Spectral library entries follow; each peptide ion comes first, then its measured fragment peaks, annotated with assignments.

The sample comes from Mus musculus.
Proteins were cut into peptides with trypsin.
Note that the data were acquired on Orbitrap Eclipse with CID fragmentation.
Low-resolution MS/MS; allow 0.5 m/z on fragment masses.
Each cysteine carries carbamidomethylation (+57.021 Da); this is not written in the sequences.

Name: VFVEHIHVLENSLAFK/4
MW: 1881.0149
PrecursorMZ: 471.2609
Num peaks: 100
173.1 40
219.1 139 a2
223.0 70
229.2 49
239.6 73
247.0 74 b2
269.2 39
271.1 170
283.2 89
285.1 161
294.2 62 y2
297.1 46
299.1 39
343.2 249
344.3 98
346.7 41
347.1 40
349.6 66
357.1 42
359.5 51
365.2 999 y3
366.2 92 y3 isotope
375.1 64
401.9 131
409.2 60
414.4 56
417.2 46
423.1 50
435.3 56
438.8 50
439.9 122
440.3 44
450.3 65
450.9 78
453.1 287
453.8 61
454.1 57
456.3 70
459.1 61
459.5 213
459.9 159
460.8 79
461.2 153 y8++ or y4-NH3
461.9 191
462.5 491
462.8 385
463.4 116
464.2 76
464.5 95
464.9 320
465.3 270
465.7 102
466.6 65
478.3 197 y4
479.3 76 y4 isotope
481.3 56 b8++
490.3 109
491.4 576
492.0 189
497.3 119
500.7 223
506.6 158
507.0 213
525.2 55
525.7 110
526.2 125
534.5 144
534.8 107
535.2 93
540.0 483
540.3 514
540.6 210
545.9 61
546.3 106 y14+++
560.3 91
560.9 72
565.3 63 y5
577.3 40
589.0 131
589.3 235
591.3 69
591.8 42
595.8 54
602.4 81 b10++
602.8 61
659.3 123
659.8 149 b11++
685.3 41
692.3 91
693.3 65
693.8 235
694.4 199
694.8 62
702.9 809 b12++
703.4 554
703.8 53
712.4 113
727.4 44
750.9 58
903.2 39
Match confidence: probable

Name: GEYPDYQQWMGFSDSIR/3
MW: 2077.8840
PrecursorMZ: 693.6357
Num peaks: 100
350.2 147 b3
351.1 28 b3 isotope
362.6 76
375.2 35 y3
382.3 28
456.7 111 y8++
457.2 59
490.3 187 y4
491.3 52
504.2 33
549.7 183 y9++
550.3 87
550.8 38
562.2 60 b5
570.3 31
577.3 356 y5
578.3 92 y5 isotope
584.2 122
584.7 145 b9++
603.2 57
611.8 120
612.3 63
612.7 32
613.8 213 y10++
614.3 141
614.8 61
626.1 32
627.8 45
632.2 78
633.3 32
635.7 76
636.2 40
636.7 32
640.8 28
641.2 42
641.8 51
649.7 303
650.3 315 b10++
650.8 60
655.7 29
668.8 56
669.3 48
669.7 40
670.3 34
673.4 32
675.8 63
677.8 416 y11++
678.3 387
678.8 141
679.3 47
680.9 94
681.3 115
681.6 112
682.0 43
724.4 215 y6
725.3 352 b6
726.3 104 b6 isotope
751.8 109 b12++
752.3 93
752.7 47
759.4 71 y12++
759.8 49
760.4 45
763.3 40
781.4 999 y7
782.4 419 y7 isotope
783.4 76
795.3 99
795.8 131 b13++
796.3 28
816.8 29 y13++
818.3 30
853.3 196 b7
854.3 77 b7 isotope
856.3 75
856.8 51
857.4 42
865.4 570
865.9 605 y14++
866.4 220
866.9 55
896.9 28
912.4 146 y8
913.4 78 y8 isotope
944.2 37
946.9 57
947.3 82 y15++
947.9 57
949.4 38
981.4 173 b8
982.4 75 b8 isotope
1112.4 28
1136.5 33
1167.5 174 b9
1168.4 125 b9 isotope
1169.4 54
1298.5 41 b10
1299.5 30 b10 isotope
1355.5 44 b11
1356.5 45 b11 isotope
Match confidence: confident

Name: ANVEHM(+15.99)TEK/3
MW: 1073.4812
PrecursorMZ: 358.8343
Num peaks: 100
105.1 23
129.1 16
133.1 16
141.2 35
147.0 20
149.0 24
163.0 20
169.0 63
177.1 23
186.1 166 b2
187.0 22
221.1 39
242.9 22
247.1 17
259.4 15
261.0 17
263.0 20
268.1 17
269.0 59
270.0 28
271.0 74
275.1 19
279.0 20
283.0 23
285.1 79 b3
289.3 28
296.9 17
299.1 23
301.0 24
303.1 19
311.7 16
312.4 17
313.0 27
314.6 20
315.1 25
316.0 15
318.0 28
322.7 16
323.1 82
323.7 21
324.1 18
326.6 19
331.1 84 y5++
331.7 61
332.2 41
337.4 67
337.9 71
339.0 49
339.4 19
340.3 47
340.9 485 b6-H2O++
341.3 427
341.8 43
342.8 16
343.2 28
343.8 32
344.2 19
345.0 26
346.5 57
347.0 268
347.5 96
347.9 34
348.7 25
349.1 31
349.6 52
350.1 91 b6++
352.0 31
352.5 72
352.8 187
353.1 999 parent-H2O+++
353.5 393
353.9 34
386.7 185 y6-H2O++
387.2 42
395.7 197 y6++
396.2 89
397.1 17
411.2 15
414.2 70 b4
414.7 16
431.8 19
445.2 849 y7++
445.7 362
446.2 97
454.2 19
458.2 15
465.2 15
473.1 26
474.2 22
485.2 23
488.2 29
493.6 63
494.1 49
494.7 15
501.9 22
502.3 201 y8++
502.7 107
503.1 23
507.7 18
508.3 28
Match confidence: confident

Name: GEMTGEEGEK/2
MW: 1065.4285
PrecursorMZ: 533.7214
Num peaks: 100
187.0 51 b2
204.1 60
205.0 43
207.0 39
221.0 498
222.1 72
233.0 20
249.1 85
288.2 29
294.7 26
295.1 181
296.1 81
318.1 70 b3
333.2 44 y3
355.1 32
356.1 33
368.8 32
369.1 294
370.1 141
374.4 20
400.9 40
409.1 30
409.6 58
419.1 105 b4
431.7 101
437.1 22
438.0 54
440.7 272 y8++
441.1 45
442.7 21
443.1 77
444.0 55
454.2 20
462.2 57 y4
469.0 26
470.6 20
471.0 27
474.2 34
474.6 39
476.0 49
476.5 38
478.8 21
479.7 84
482.6 22
484.1 58
484.7 55
485.2 81
485.8 56
486.3 28
496.6 30
497.2 37
501.3 76
501.9 34
503.1 24
503.7 49
506.1 36
506.8 52
509.7 20
512.0 21
513.0 25
513.7 26
514.9 61
515.3 126
515.8 209
516.1 146
516.6 36
517.2 45
520.2 32
521.4 42
522.0 45
523.0 37
523.6 97
524.2 83
524.7 999 parent-H2O++
525.2 223
525.6 29
527.3 23
570.2 30
581.4 26
591.2 40 y5
605.2 34 b6
609.1 26
648.2 289 y6
648.8 21
649.2 78
658.3 26
705.4 21
716.2 22 b7-H2O
734.2 21 b7
749.4 266 y7
750.4 89 y7 isotope
817.4 95
817.9 27
818.3 153
861.5 43
862.5 142
863.4 130
880.3 234 y8
881.4 40 y8 isotope
920.3 57 b9
Match confidence: confident

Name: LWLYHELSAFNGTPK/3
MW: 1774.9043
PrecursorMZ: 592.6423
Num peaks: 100
244.1 27
272.2 80 a2
273.1 24
300.2 214 b2
301.1 29
322.1 23
332.2 43
345.2 20 y3
355.1 190
371.1 29
402.2 38 y4
411.3 44
413.2 34 b3
464.2 120
464.8 39
467.8 46
478.2 97 b7++
478.7 26
479.2 20
507.8 24
512.9 28
516.3 88 y5
517.3 41 y5 isotope
520.4 23
521.6 51
522.2 21
526.7 21
527.2 42
528.9 26
529.4 28
530.4 56
532.6 24
534.2 27
534.7 24
535.2 34
535.7 31
539.7 48
543.2 27
543.7 46
544.2 32
544.6 27
548.3 34
549.5 26
550.7 20
553.2 24
554.4 44
554.9 24
557.3 94 b9++
557.8 48
564.9 42
571.5 22
574.2 43
574.8 48
577.3 20
579.7 37
580.9 64
581.3 27
583.7 39
584.1 47
584.4 28
586.1 34
586.6 160 parent-H2O+++
587.0 51
587.3 37
600.8 43
616.8 22
631.3 25
661.4 41
663.4 175 y6
664.4 32 y6 isotope
669.3 27
673.8 26
678.4 34
679.9 29
682.3 160 y12++
682.8 34
683.3 41
687.9 43
714.2 26
716.9 20
717.8 43
729.8 83 y13-H2O++
730.4 57
734.4 77 y7
738.8 999 y13++
739.4 698
739.8 156
757.8 24
767.4 21
774.4 27
779.3 24
785.1 23
795.3 24
821.4 105 y8
822.4 40 y8 isotope
831.9 69
832.5 93
832.9 35
955.4 41 b7
1042.5 36 b8
Match confidence: confident

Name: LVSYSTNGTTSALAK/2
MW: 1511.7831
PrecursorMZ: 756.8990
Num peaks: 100
223.0 172
237.3 121
330.1 130
331.3 176 y3
368.2 313
369.1 149
370.1 124
370.9 172
387.1 120
400.3 142
495.2 156
499.7 142
514.7 166
519.1 124
584.1 121
591.3 181
592.7 224
601.2 118
607.2 298
607.7 116
621.5 244
623.9 149
624.2 305
633.2 295 b6-H2O
640.0 245
641.8 141
642.2 136
643.0 332
650.8 723 y13++
651.3 999 b6
660.9 173
661.7 408
662.3 147
662.7 174
663.2 205
663.8 282
664.7 227
665.7 229
667.1 236
668.3 194
668.7 330
669.3 329
671.6 254
674.7 152
676.1 194
676.9 153
677.6 225
679.5 266
684.7 144
685.3 333
692.3 271
693.4 124
695.3 215
698.0 176
700.6 537 y14++
701.4 300
702.7 308
703.7 173
704.9 152
707.2 181
707.8 375
708.5 387
709.3 140
712.3 176
716.7 155
718.6 127
719.1 116
720.1 159
721.4 307
725.2 165
727.9 290
728.8 380
735.5 144
737.1 159
738.8 805
739.3 888
740.0 191
740.5 178
744.9 734
745.3 300
746.9 153
748.1 584 parent-H2O++
748.5 713 y8
748.9 140
749.4 355
751.0 191
841.9 180
862.3 119 y9
862.7 126
872.4 140
926.9 214
963.5 148 y10
998.4 128
1017.4 123
1050.6 216 y11
1051.6 286
1069.4 121
1300.6 159 y13
1301.7 470
1313.7 180
Match confidence: confident